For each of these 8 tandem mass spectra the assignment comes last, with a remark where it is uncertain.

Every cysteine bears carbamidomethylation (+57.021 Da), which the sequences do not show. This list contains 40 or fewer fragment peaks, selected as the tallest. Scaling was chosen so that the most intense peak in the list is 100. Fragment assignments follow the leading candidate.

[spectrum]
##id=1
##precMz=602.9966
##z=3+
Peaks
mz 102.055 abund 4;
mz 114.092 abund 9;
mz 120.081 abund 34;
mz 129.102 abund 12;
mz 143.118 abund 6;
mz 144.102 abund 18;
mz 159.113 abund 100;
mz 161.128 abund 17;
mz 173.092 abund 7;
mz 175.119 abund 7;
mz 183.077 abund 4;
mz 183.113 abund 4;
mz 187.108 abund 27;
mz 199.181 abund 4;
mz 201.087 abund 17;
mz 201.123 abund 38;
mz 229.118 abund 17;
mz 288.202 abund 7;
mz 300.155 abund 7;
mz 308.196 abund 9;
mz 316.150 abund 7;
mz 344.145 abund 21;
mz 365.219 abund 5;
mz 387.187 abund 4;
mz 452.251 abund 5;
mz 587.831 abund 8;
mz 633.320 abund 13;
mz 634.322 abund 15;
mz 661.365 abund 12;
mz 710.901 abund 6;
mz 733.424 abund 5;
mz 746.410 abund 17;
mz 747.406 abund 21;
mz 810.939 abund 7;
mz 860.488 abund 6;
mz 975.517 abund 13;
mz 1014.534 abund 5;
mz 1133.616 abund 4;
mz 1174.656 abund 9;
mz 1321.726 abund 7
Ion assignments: -
Best match: unknown

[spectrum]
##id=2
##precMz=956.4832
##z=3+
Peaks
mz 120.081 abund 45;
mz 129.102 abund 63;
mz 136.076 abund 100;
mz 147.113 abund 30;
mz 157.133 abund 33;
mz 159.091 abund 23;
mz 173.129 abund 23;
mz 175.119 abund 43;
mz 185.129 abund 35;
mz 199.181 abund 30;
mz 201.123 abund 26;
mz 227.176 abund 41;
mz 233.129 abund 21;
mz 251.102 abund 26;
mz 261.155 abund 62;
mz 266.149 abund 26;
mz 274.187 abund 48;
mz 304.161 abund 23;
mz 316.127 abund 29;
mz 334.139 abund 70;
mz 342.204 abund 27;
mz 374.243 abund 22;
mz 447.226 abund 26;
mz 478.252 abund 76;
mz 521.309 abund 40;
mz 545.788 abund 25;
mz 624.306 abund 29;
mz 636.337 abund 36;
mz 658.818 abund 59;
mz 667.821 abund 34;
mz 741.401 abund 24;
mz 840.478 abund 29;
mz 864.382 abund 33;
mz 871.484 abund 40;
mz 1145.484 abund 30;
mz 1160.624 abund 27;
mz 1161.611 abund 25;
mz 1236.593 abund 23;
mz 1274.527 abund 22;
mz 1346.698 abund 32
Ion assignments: 120.081 = imm F, 129.102 = y1-18, 136.076 = imm Y, 147.113 = y1, 157.133 = a2, 185.129 = b2, 261.155 = y2, 266.149 = int APP, 316.127 = int NNS, 374.243 = y3, 521.309 = y4, 636.337 = y5, 1236.593 = y11
Best match: IAPPAPHQIVDYESLAN[Deamidated]NNSVDFLNK, probability 30%; alternatively IAPPAPHQIVDYESLANN[Deamidated]NSVDFLNK, probability 30%; alternatively IAPPAPHQIVDYESLANNN[Deamidated]SVDFLNK, probability 20%; alternatively IAPPAPHQIVDYESLANNNSVDFLNK with an M+1 precursor, probability 10%; alternatively something unlisted, probability 10%
Source protein: UTP--glucose-1-phosphate uridylyltransferase (NCU02797, Q7SEL5)

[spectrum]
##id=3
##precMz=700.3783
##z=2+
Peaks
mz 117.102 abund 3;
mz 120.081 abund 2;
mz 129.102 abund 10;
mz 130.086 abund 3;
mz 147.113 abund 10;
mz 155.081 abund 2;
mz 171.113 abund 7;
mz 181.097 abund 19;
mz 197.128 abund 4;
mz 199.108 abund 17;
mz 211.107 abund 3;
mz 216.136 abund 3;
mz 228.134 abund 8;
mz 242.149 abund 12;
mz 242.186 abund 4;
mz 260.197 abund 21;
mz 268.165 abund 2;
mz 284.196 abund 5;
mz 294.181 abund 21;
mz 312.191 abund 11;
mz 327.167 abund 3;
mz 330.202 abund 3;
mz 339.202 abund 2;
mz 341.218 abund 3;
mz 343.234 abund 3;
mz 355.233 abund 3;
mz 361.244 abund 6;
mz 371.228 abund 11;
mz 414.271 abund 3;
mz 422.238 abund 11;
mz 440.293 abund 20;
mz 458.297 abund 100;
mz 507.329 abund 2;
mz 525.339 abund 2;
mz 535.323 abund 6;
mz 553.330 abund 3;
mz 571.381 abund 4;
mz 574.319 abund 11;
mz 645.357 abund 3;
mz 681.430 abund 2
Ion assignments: 129.102 = y1-18, 130.086 = y1-17, 147.113 = y1, 211.107 = b2-17, 216.136 = y2-18, 228.134 = b2, 574.319 = y6, 645.357 = y7
Best match: VQVDGE[Methyl]LAPGVSSK, probability 20%; alternatively VQVD[Methyl]GELAPGVSSK, probability 10%; alternatively something unlisted, probability 70%
The peaks do not settle the modification site.

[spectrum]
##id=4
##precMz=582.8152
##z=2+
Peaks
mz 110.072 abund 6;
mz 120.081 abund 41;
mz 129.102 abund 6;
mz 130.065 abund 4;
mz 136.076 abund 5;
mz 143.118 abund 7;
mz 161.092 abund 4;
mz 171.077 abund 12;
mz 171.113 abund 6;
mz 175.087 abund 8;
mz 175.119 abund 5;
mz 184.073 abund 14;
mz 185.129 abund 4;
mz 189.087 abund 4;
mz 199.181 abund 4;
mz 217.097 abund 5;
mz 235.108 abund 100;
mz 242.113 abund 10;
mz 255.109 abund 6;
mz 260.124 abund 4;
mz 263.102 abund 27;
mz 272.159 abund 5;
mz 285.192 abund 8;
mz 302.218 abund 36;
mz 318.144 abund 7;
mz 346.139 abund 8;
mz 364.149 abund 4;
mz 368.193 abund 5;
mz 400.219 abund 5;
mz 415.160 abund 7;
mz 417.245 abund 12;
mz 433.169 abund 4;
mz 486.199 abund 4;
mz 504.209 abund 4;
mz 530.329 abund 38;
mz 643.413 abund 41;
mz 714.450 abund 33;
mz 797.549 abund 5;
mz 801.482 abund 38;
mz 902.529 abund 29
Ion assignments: 120.081 = imm F, 161.092 = int TS-28, 171.077 = int TS-18, 185.129 = int AI, 189.087 = int TS, 235.108 = a2, 242.113 = int TSA-18, 260.124 = int TSA, 263.102 = b2, 272.159 = int SAI, 285.192 = y2-17, 302.218 = y2, 346.139 = b3-18, 364.149 = b3, 400.219 = y3-17, 417.245 = y3, 433.169 = b4-18, 504.209 = b5-18, 530.329 = y4, 643.413 = y5, 714.450 = y6, 801.482 = y7, 902.529 = y8
Best match: DFTSAIIDR[Methyl]L, probability 90%
Modified residues: methylation on R9
Chemical formula: C52H85N13O17
Monoisotopic mass: 1163.6186 Da
Bonds covered: 7 of 9
Source protein: Isocitrate dehydrogenase [NAD] subunit 2, mitochondrial (tca-4, Q7S9K8)
Order taken from the database: D1-F2, R9-L10

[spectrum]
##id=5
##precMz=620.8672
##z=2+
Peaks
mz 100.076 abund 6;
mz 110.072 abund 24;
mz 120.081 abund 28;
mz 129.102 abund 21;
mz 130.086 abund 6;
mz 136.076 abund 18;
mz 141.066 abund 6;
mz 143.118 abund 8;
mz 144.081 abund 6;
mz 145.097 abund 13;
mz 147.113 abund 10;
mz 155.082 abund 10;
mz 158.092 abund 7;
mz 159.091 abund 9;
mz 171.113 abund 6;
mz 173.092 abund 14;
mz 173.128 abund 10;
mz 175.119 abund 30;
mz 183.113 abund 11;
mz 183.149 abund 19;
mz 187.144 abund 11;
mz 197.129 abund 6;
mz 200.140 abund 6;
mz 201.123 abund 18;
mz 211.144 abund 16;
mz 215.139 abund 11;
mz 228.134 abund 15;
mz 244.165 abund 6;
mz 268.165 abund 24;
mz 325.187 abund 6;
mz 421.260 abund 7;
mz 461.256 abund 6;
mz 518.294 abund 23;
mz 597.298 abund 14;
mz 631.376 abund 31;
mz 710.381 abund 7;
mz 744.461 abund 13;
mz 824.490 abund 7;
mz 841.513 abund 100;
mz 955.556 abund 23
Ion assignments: -
Best match: no reliable match

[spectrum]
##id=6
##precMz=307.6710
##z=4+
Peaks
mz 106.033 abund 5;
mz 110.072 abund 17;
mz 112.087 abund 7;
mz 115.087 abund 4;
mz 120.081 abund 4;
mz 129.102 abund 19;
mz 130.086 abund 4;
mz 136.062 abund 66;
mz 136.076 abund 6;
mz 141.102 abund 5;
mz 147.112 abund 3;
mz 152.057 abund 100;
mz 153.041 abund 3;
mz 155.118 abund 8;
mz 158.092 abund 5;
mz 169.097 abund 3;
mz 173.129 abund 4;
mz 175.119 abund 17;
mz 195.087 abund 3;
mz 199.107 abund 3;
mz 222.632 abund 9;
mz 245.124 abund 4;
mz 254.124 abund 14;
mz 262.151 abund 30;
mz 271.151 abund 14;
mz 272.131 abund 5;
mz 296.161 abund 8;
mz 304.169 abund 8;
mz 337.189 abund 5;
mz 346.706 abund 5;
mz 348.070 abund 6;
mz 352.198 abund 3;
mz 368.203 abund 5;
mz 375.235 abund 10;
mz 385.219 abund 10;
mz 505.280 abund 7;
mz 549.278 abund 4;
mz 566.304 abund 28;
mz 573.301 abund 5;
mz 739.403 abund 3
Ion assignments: 112.087 = imm R-17, 120.081 = imm F, 136.076 = imm Y, 158.092 = y1-17, 175.119 = y1, 245.124 = y2-17, 262.151 = y2, 346.706 = y6^2+, 375.235 = y3, 505.280 = y4-17
Best match: YGGSGLGLFISR with an M+1 precursor, probability 85%; alternatively something unlisted, probability 15%
Modified residues: none
Chemical formula: C56H87N15O16
Monoisotopic mass: 1225.6455 Da
Bonds covered: 4 of 11
Source protein: Two-component system response regulator (NCU03164, Q7SEW7)
Order taken from the database: Y1-L6, G7-F9

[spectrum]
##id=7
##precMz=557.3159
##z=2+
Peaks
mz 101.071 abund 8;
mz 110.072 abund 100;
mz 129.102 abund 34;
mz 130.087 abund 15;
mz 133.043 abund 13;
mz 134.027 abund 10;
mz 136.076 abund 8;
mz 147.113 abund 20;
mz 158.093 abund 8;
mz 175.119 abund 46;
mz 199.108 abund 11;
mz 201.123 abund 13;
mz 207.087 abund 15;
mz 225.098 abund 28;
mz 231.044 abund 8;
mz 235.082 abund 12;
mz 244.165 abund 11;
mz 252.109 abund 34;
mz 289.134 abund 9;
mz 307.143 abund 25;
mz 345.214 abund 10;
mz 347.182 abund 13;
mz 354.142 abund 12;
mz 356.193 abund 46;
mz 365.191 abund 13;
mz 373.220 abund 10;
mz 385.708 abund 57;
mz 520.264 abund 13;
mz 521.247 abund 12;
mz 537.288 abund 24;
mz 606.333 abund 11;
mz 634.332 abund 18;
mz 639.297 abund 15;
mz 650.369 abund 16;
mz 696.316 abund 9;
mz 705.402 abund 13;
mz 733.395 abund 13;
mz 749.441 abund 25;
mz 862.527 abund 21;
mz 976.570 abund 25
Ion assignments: 110.072 = imm H, 158.093 = y1-17, 175.119 = y1, 235.082 = b2-17, 252.109 = b2, 347.182 = b3-18, 365.191 = b3, 373.220 = b7^2+, 520.264 = y5-17, 537.288 = y5, 650.369 = y6, 749.441 = y7, 862.527 = y8, 976.570 = y9
Best match: HNIVLPAHGR, probability 99%
Modified residues: none
Chemical formula: C49H80N18O12
Monoisotopic mass: 1112.6203 Da
Bonds covered: 7 of 9
Source protein: Endosomal P24B protein (NCU08339, Q7SGS3)
Order taken from the database: P6-A7, H8-G9

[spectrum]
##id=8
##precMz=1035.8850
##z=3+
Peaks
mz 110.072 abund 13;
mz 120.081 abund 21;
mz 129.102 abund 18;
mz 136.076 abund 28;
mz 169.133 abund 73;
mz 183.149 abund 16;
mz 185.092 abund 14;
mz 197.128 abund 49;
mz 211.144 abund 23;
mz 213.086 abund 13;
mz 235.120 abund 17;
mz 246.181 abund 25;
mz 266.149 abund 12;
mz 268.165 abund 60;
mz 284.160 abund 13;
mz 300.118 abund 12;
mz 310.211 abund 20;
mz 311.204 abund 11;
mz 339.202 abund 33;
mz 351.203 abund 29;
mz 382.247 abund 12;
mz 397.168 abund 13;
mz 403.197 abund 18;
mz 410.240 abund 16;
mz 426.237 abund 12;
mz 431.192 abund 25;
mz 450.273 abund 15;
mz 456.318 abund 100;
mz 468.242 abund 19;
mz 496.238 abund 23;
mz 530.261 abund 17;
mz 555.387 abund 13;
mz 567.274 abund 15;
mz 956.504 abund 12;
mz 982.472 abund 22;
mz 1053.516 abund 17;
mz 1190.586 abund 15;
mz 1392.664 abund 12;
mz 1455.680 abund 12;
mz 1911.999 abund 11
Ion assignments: 110.072 = imm H, 120.081 = imm F, 129.102 = y1-18, 213.086 = b2-18, 246.181 = y2, 266.149 = int SPV-18, 268.165 = int PVA, 284.160 = int SPV, 300.118 = b3-18, 310.211 = int VPI, 339.202 = int PVAA, 397.168 = b4-18, 410.240 = int PVAAA, 456.318 = y4, 496.238 = b5-18, 555.387 = y5, 567.274 = b6-18, 956.504 = y17^2+, 1911.999 = y17
Best match: ETSPVAAAPVATVPHTFSPDDFVN[Deamidated]VVPIVK, probability 45%; alternatively ETSPVAAAPVATVPHTFSPDDFVNVVPIVK with an M+1 precursor, probability 10%; alternatively something unlisted, probability 45%
The 1 Da shift has two readings: isotope or deamidation.

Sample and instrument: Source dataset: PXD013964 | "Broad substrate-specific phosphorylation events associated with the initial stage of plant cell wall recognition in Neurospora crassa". The sample analysed here came from Neurospora crassa. Sample conditions: strain: FGSC 2489; genotype: wild type; medium: Vogel's salts, pre-grown on 2% sucrose; treatment: glucomannodextrins; dose: 2 mM; time: 2 minute. The enzyme used for digestion was trypsin. Note that the instrument was Q Exactive.